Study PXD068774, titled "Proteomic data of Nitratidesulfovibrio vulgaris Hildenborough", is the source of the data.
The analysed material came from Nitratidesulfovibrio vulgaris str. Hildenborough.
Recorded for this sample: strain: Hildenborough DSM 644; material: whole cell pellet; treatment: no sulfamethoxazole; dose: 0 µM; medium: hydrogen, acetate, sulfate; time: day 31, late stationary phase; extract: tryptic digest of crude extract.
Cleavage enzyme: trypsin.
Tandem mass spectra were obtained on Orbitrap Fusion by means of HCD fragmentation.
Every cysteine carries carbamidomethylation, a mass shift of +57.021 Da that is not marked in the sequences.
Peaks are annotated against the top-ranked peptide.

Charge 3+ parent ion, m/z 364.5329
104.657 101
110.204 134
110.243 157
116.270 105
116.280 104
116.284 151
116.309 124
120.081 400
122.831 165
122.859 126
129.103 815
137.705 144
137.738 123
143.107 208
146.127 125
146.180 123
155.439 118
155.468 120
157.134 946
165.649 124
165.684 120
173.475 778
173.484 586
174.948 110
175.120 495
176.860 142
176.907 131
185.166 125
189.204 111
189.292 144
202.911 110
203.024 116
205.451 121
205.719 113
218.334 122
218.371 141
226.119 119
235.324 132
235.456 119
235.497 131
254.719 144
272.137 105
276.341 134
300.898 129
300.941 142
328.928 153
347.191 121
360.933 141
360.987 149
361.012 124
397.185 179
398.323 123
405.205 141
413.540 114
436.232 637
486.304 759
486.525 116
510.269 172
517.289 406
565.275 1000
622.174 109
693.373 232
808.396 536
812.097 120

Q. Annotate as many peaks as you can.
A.
175.120,y1
436.232,y3
565.275,y4
693.373,y5
347.191,y5++
808.396,y6
272.137,y2-NH3
157.134,a2
120.081,imm(F)

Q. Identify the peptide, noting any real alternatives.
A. AIVDKEFNR (prob. 99%)

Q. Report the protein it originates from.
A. Phosphoenolpyruvate synthase (DVU_1833, Q72B07), residues 90 to 98.

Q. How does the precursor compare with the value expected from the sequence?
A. Compared with the calculated m/z (364.5330), the error amounts to -0.2 ppm.

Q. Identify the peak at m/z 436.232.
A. Ion y3 is the peak at m/z 436.232: the last 3 residues (FNR), charge 1+.

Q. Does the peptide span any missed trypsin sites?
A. Missed cleavages: 1; C-terminal to K5.